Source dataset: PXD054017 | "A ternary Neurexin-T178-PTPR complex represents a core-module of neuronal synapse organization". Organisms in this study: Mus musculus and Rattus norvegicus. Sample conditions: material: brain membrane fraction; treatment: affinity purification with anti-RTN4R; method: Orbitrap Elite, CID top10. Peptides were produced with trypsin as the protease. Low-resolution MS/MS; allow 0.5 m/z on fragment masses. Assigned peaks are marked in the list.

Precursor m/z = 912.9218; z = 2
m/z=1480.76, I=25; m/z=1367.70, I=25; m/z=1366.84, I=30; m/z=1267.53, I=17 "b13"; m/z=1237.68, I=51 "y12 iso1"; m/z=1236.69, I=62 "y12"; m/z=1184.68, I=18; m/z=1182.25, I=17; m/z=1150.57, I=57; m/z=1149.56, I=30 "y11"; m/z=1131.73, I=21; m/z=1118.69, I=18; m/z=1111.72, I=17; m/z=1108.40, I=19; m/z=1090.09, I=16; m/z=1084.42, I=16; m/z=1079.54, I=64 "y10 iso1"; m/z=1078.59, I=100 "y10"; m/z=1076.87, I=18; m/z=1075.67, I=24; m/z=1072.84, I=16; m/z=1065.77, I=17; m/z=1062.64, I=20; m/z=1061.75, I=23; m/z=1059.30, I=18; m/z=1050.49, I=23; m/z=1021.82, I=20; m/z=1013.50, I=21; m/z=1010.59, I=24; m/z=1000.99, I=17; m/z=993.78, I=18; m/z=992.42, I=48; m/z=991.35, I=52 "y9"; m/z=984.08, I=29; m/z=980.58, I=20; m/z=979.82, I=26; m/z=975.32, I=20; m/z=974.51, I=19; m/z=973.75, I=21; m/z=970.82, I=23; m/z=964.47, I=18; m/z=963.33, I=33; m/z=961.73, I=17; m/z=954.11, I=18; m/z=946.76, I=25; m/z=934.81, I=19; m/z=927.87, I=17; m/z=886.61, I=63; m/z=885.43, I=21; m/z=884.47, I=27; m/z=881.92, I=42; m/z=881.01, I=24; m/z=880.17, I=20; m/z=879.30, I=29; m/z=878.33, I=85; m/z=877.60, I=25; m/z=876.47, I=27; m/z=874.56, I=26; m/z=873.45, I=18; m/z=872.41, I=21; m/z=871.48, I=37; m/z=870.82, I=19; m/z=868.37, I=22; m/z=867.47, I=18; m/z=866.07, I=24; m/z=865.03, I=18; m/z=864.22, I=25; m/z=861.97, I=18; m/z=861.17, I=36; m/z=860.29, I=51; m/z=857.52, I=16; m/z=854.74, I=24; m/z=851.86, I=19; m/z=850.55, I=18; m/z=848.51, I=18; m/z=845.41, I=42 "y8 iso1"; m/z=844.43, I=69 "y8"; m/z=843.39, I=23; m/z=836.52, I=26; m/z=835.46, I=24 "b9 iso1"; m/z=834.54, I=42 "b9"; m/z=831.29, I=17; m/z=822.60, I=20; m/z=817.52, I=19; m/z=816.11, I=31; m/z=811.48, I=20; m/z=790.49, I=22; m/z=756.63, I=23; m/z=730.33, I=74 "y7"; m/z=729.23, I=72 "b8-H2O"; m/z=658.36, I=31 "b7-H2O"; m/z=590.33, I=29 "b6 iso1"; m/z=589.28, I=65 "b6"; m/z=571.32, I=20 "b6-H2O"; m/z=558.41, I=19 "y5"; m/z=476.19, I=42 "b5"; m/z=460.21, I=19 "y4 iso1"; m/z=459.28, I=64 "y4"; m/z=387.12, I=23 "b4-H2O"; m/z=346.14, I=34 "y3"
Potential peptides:
- [+27.9949]-SSSDALSASFNGDVLGNR: 0.65
- S[+27.9949]SSDALSASFNGDVLGNR: 0.10
- SS[+27.9949]SDALSASFNGDVLGNR: 0.10
- SSS[+27.9949]DALSASFNGDVLGNR: 0.05
Protein: Rho GTPase-activating protein 32 (Arhgap32, Q811P8) | Measured neutral mass: 1823.829 Da